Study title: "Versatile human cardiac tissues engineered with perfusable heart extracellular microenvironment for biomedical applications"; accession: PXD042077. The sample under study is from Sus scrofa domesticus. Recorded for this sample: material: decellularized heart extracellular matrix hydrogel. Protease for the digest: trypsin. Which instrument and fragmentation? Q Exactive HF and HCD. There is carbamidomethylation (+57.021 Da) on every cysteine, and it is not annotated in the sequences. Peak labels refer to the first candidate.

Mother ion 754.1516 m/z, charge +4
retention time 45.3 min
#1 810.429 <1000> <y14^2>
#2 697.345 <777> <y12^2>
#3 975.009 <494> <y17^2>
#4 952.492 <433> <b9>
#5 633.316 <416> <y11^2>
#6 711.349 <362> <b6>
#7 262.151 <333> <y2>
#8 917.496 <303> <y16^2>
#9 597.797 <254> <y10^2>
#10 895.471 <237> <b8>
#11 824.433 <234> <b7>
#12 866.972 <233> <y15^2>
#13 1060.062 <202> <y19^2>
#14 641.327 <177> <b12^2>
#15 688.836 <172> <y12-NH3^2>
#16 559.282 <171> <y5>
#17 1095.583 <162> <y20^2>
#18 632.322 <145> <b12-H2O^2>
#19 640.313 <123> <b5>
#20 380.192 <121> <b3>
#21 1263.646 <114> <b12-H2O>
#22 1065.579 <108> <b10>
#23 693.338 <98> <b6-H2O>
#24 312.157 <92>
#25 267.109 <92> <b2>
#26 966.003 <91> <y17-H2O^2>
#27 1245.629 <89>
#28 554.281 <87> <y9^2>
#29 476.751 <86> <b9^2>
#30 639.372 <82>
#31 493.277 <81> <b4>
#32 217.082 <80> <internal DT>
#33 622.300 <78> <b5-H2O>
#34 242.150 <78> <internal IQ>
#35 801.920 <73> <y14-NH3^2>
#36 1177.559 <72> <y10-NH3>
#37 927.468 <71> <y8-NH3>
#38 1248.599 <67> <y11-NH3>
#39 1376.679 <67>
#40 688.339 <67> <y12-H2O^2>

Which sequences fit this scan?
{"EHLLM[+15.9949]ALAGIDTLLIQASYTQRPAESR": "confident"}

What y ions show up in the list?
y2, y5, y9, y10, y11, y12, y14, y15, y16, y17, y19 and y20.